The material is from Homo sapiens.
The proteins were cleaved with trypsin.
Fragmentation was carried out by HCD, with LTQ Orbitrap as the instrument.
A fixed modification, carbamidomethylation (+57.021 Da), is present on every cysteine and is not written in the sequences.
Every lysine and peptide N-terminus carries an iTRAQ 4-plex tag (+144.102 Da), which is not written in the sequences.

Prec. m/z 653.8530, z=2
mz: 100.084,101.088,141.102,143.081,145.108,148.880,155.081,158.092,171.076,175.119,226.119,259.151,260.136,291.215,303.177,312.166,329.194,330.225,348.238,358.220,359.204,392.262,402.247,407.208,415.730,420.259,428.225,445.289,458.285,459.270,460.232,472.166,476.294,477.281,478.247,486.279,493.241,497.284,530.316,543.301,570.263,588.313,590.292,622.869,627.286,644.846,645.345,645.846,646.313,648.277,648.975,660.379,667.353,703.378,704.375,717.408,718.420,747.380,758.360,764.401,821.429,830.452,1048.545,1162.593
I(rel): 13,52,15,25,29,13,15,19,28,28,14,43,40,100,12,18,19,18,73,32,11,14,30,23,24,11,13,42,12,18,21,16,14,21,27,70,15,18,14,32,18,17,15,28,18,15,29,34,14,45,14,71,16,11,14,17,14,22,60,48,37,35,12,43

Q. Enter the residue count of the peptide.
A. Length: 11 residues.

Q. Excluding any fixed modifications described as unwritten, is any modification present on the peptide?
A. No.

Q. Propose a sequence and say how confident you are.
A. GGEKGETGGAR
Certainty: high

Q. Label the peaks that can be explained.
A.
145.11,cleaved tag
158.09,y1-NH3
175.12,y1
259.15,b2
303.18,y3
359.20,b5++
590.29,y6
644.85,parent-H2O++
645.35,parent-NH3++
645.85,parent-NH3++ iso1
660.38,b4
717.41,b5
1048.55,y9

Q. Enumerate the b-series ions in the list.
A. b2, b4 and b5.

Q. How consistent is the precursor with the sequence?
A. A theoretical m/z of 653.8513 puts the error at +2.6 ppm.

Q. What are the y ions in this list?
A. y1, y3, y6 and y9.

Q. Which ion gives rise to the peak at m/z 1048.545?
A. That's y9 at m/z 1048.545, in other words the last 9 residues (EKGETGGAR), charge 1+.